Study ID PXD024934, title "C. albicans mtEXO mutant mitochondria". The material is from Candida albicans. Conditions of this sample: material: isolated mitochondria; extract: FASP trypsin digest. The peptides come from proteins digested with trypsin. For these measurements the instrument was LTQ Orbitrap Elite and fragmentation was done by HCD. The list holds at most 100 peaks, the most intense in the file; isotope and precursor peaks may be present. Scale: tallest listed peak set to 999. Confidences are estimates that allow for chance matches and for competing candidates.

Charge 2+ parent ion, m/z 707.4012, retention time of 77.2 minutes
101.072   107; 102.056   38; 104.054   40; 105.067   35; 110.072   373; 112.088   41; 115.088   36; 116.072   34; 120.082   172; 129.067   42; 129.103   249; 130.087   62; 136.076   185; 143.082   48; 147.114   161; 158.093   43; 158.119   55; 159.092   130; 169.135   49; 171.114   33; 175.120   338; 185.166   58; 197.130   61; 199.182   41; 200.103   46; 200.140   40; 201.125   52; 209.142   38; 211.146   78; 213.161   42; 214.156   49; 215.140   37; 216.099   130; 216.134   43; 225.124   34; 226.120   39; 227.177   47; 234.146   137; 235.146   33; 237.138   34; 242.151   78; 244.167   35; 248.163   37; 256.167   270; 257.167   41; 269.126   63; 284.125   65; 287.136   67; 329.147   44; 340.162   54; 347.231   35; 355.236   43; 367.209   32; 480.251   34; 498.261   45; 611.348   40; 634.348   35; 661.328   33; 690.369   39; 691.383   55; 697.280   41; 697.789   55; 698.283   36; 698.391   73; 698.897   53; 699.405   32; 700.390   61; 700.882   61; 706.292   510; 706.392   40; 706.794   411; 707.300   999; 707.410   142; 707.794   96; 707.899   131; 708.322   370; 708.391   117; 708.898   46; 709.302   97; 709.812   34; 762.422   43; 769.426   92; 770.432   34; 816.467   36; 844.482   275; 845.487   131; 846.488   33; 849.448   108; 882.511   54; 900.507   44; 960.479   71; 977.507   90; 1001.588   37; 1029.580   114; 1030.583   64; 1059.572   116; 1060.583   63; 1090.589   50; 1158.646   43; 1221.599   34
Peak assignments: {"147.114": "y1 +K", "248.163": "y2 +T", "769.426": "b7", "882.511": "b8 +I", "1029.580": "b9 +F", "634.348": "b11++ +HT", "129.103": "y1-H2O", "130.087": "y1-NH3", "367.209": "y3-H2O", "1001.588": "a9", "698.391": "p-H2O++", "102.056": "E immonium", "110.072": "H immonium", "112.088": "R-NH3 immonium", "120.082": "F immonium", "698.897": "p-H2O++ isotope", "699.405": "p-H2O++ 2nd isotope", "770.432": "b7 isotope", "1030.583": "b9 isotope"}
Possible identities:
  RIAEALDIFHTK [highly likely, 90%]
Modified residues: none; Theoretical neutral mass: 1412.7776 Da; Precursor mass error: +7.2 ppm; Matched intensity: 19%; Backbone bonds with an ion: 5 of 11; Protein: Fructose-bisphosphate aldolase (FBA1, Q9URB4); Position in protein: 345-356; Precursor neutral mass: 1412.788 Da; Residues whose order the peaks leave open: R1-D7